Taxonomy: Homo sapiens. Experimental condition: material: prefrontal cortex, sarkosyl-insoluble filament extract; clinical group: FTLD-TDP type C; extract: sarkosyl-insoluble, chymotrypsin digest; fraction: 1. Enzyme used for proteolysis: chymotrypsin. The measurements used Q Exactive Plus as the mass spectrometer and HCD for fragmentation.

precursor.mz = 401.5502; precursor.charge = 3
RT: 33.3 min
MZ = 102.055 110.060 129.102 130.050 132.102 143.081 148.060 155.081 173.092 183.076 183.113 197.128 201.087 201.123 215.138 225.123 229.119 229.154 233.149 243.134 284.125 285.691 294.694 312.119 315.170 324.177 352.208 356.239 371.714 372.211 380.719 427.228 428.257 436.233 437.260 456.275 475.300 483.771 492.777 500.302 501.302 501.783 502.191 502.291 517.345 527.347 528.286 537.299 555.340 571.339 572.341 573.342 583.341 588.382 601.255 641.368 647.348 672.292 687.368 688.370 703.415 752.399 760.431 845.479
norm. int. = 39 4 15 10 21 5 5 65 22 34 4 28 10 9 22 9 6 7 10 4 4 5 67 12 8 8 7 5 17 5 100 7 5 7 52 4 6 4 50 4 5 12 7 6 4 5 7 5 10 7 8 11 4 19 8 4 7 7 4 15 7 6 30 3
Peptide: EAELGDARKTL (almost certain, 99%)
Formula: C50H87N15O19 | Calculated mass: 1201.6303 Da | Precursor error: -1.2 ppm | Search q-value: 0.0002 | From protein: Prelamin-A/C (LMNA, P02545) | Protein positions: 82-92 | Observed mass: 1201.629 Da | Order not fixed by the main ion series: R8-K9
What each peak is: 132.102 = y1; 233.149 = y2; 517.345 = y4; 588.382 = y5; 294.694 = y5(2+); 703.415 = y6; 352.208 = y6(2+); 760.431 = y7; 380.719 = y7(2+); 437.260 = y8(2+); 501.783 = y9(2+); 537.299 = y10(2+); 201.087 = b2; 215.138 = y2-H2O; 285.691 = y5-H2O(2+); 371.714 = y7-H2O(2+); 428.257 = y8-H2O(2+); 492.777 = y9-H2O(2+); 183.076 = b2-H2O; 312.119 = b3-H2O; 102.055 = a1; 173.092 = a2; 225.123 = internal EL-H2O; 243.134 = internal EL; 356.239 = internal ARK